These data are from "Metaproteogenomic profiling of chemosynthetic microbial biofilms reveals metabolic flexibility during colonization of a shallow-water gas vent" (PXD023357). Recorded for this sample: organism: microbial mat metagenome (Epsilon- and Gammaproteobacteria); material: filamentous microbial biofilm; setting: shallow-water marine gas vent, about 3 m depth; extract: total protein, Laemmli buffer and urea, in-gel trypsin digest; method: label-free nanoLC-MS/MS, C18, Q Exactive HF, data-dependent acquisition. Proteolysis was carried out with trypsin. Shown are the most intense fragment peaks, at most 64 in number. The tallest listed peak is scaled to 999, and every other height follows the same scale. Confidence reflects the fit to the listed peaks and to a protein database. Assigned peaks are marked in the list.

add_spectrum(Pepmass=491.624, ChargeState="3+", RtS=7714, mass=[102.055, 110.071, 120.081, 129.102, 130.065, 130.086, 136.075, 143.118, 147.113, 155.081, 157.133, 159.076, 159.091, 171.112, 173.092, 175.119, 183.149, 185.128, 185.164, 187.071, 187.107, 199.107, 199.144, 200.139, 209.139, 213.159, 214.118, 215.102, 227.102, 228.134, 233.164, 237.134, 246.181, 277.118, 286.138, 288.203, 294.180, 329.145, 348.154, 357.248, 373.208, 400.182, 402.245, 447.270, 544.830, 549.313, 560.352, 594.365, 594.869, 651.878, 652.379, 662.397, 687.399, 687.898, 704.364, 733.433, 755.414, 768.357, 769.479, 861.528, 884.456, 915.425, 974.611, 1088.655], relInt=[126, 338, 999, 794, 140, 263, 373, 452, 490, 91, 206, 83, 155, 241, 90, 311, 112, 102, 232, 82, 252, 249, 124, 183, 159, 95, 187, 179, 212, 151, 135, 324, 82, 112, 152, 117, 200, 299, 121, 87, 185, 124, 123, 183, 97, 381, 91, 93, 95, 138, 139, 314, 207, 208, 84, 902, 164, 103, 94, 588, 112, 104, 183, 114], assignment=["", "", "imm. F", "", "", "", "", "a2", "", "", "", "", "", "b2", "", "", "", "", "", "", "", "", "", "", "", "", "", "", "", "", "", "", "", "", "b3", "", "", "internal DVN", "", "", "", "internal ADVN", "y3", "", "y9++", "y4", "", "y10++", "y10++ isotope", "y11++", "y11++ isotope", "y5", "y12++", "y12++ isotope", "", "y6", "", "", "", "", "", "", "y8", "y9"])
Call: VADVNVK(+14.02)AIFVNR(+14.02)
Match confidence: 35%